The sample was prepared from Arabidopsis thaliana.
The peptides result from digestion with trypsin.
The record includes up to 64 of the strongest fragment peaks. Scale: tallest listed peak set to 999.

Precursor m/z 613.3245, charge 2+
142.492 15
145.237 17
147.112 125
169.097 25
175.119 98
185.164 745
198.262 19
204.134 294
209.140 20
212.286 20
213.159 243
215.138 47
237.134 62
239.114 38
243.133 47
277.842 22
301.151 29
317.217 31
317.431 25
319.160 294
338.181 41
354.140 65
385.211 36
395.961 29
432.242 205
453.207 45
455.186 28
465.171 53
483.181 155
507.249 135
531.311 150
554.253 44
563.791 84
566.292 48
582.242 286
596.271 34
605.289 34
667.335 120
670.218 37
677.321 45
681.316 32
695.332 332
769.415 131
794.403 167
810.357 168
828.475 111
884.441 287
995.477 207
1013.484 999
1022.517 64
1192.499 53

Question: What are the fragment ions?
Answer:
147.112 y1 +K
204.134 y2 +G
319.160 y3 +N(+0.98)
432.242 y4 +I
531.311 y5 +V
769.415 y7 +TH
385.211 y7^2
884.441 y8 +D
1013.484 y9 +E
507.249 y9^2
563.791 y10^2 +I
213.159 b2 +VI
695.332 b6
794.403 b7 +V
1022.517 b9 +IN(+0.98)
301.151 y3-H2O
995.477 y9-H2O
677.321 b6-H2O
185.164 a2
667.335 a6
209.140 internal HV-CO
215.138 internal IE-CO
237.134 internal HV
239.114 internal TH
243.133 internal IE
338.181 internal THV
354.140 internal DTH
453.207 internal DTHV
483.181 internal EDTH

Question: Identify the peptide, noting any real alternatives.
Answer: VIEDTHVIN(+0.98)GK
Certainty: 0.99

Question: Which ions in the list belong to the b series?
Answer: b2, b6, b7 and b9.

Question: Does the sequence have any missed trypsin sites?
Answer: No site was missed.

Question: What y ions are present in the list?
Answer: y1, y2, y3, y4, y5, y7, y8, y9 and y10.

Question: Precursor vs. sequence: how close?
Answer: The computed m/z is 613.3248; the error is therefore -0.5 ppm.